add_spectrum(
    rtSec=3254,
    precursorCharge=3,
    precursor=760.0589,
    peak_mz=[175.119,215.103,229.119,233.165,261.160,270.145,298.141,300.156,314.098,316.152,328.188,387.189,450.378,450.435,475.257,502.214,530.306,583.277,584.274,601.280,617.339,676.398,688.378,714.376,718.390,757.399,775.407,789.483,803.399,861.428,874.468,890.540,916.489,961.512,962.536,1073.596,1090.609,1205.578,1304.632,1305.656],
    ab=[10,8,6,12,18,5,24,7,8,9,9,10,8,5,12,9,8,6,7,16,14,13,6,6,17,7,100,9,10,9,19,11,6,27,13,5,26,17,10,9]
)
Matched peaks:
mz,ion
175.119,y1 +R
530.306,y4 +QNL
617.339,y5 +S
718.390,y6 +T
775.407,y7 +G
874.468,y8 +V
961.512,y9 +S
1205.578,y11 +DE
1304.632,y12 +V
316.152,b3 +DSL
387.189,b4 +A
502.214,b5 +D
601.280,b6 +V
714.376,b7 +I
861.428,b8 +F
1073.596,b10 +LV
757.399,y7-H2O
298.141,b3-H2O
583.277,b6-H2O
215.103,int(DV)
233.165,int(IF-CO)
261.160,int(IF)
300.156,int(LAD)
328.188,int(DVI)
475.257,int(DVIF)
ID: DSLADVIFLVDESVGTSQNLR (confident)
Formula: C98H160N26O36
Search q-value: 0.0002
Neutral mass: 2277.155 Da
Order not shown by the fragments: D1-L3, D11-E12, Q18-L20

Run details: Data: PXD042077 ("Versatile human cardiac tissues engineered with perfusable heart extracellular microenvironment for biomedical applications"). The sample material stems from Sus scrofa domesticus. Decellularized porcine heart extracellular matrix (HEM) hydrogel, used as a scaffold for engineered human cardiac tissues, was profiled by bottom-up proteomics. The design tests reproducibility across production batches from one donor (A#1–A#3) and across different donor hearts (A, B, C). Sample details: material: decellularized heart extracellular matrix hydrogel. Peptides were produced with trypsin as the protease. The instrument was Q Exactive HF, and the fragmentation method was HCD.